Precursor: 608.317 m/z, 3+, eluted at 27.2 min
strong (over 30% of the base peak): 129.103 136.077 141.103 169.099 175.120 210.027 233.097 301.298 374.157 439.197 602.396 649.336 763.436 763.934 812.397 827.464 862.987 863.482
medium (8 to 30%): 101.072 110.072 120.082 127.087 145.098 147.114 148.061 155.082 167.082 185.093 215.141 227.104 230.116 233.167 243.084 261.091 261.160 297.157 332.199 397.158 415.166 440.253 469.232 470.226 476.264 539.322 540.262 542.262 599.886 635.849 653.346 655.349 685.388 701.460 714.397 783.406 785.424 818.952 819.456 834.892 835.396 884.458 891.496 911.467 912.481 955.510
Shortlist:
  HTEAPLYVVDKPVPEE, 0.80
Precursor neutral mass: 1821.929 Da
Peaks accounted for: 110.072 immonium H, 136.077 immonium Y, 148.061 y(1), 374.157 y(3), 439.197 b(4), 440.253 int VDKP, 649.336 b(6), 812.397 b(7), 911.467 b(8)

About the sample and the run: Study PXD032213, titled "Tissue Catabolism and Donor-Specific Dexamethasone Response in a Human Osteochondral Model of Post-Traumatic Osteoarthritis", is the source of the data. The sample was sourced from Homo sapiens. Sample conditions: material: explant culture medium; clinical group: normal (Collins grade 0-1); treatment: mechanical injury + TNF-alpha/IL-6/sIL-6R; dose: 60% strain impact; 25 ng/mL TNF-alpha + 50 ng/mL IL-6 + 250 ng/mL sIL-6R; time: pooled medium days 3-21; medium: low-glucose phenol red-free DMEM. The digestion used trypsin. Recorded with HCD fragmentation (instrument: Q Exactive HF-X).